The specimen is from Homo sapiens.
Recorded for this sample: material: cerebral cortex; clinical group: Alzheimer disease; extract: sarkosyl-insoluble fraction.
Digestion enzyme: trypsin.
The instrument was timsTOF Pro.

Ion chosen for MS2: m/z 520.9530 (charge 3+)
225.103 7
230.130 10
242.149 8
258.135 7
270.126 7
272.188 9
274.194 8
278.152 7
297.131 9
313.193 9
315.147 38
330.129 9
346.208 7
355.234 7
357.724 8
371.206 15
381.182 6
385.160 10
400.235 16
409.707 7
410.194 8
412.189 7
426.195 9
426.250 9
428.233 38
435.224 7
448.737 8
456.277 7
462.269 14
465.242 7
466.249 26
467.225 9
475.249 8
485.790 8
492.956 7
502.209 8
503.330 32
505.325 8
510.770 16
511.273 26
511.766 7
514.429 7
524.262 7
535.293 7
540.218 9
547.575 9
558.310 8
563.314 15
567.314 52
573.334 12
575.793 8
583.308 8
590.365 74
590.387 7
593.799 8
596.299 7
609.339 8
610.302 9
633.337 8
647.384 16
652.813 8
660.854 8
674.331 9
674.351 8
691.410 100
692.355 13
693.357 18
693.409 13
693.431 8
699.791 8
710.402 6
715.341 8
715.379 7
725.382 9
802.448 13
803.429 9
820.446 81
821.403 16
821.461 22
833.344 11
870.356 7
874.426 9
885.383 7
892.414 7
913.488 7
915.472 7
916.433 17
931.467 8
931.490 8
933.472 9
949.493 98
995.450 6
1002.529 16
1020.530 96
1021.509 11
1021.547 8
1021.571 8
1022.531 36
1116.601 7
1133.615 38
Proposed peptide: LGAWLAEETSSLRK (99%)
PTMs: none | Formula: C69H113N19O22 | Theoretical neutral mass: 1559.8308 Da | Bond coverage: 8 of 13 | Protein: Neurochondrin (NCDN, Q9UBB6) | Position in protein: 399-412 | Precursor neutral mass: 1559.837 Da
Fragment assignments:
mz,ion
503.330,y4
590.365,y5
691.410,y6
346.208,y6^2
820.446,y7
949.493,y8
475.249,y8^2
1020.530,y9
510.770,y9^2
1133.615,y10
567.314,y10^2
242.149,b3
428.233,b4
573.334,y5-NH3
802.448,y7-H2O
803.429,y7-NH3
931.490,y8-H2O
466.249,y8-H2O^2
1002.529,y9-H2O
558.310,y10-H2O^2
715.379,y13-H2O^2
400.235,a4
315.147,internal GAW
330.129,internal AEE
371.206,internal AWL